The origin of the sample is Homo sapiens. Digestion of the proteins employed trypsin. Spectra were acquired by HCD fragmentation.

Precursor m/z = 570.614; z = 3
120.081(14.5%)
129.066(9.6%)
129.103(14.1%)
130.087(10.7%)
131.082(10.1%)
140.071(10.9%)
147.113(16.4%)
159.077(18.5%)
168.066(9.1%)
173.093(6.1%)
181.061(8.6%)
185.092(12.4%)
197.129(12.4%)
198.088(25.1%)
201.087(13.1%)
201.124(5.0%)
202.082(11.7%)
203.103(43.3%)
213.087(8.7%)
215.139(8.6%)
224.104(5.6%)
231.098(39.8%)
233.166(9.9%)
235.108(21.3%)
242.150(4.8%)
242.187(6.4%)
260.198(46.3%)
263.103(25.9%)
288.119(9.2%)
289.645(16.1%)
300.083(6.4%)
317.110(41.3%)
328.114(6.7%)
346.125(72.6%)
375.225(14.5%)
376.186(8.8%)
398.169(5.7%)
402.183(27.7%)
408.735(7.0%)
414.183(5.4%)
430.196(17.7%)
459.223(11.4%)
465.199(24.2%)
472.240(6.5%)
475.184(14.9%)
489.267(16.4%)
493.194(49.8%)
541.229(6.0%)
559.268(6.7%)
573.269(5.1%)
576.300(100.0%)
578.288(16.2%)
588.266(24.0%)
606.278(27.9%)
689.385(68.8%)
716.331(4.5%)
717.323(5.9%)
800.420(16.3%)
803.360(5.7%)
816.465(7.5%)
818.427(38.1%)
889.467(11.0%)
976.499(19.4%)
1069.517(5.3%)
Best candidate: TEDFIQSAEISNDLK
Assignment confidence: confident
Modified residues: none; Molecular formula: C73H116N18O29; Intensity explained: 79%; Measured neutral mass: 1708.820 Da
Marked peaks:
m/z 120.081: imm F
m/z 129.103: y1-H2O+
m/z 130.087: y1-NH3+
m/z 131.082: int SA-CO
m/z 147.113: y1+
m/z 159.077: int SA
m/z 173.093: int AE-CO
m/z 201.087: int AE
m/z 201.124: int IS
m/z 202.082: int SN
m/z 203.103: a2+
m/z 213.087: b2-H2O+
m/z 231.098: b2+
m/z 235.108: int DF-CO
m/z 242.150: int IQ
m/z 242.187: y2-H2O+
m/z 260.198: y2+
m/z 263.103: int DF
m/z 288.119: int SAE
m/z 317.110: int SND
m/z 328.114: b3-H2O+
m/z 346.125: b3+
m/z 375.225: y3+
m/z 376.186: int DFI
m/z 430.196: int ISND
m/z 465.199: a4+
m/z 472.240: y4-NH3+
m/z 475.184: b4-H2O+
m/z 489.267: y4+
m/z 493.194: b4+
m/z 559.268: y5-NH3+
m/z 576.300: y5+
m/z 588.266: b5-H2O+
m/z 606.278: b5+
m/z 689.385: y6+
m/z 716.331: b6-H2O+
m/z 800.420: y7-H2O+
m/z 803.360: b7-H2O+
m/z 818.427: y7+
m/z 889.467: y8+
m/z 976.499: y9+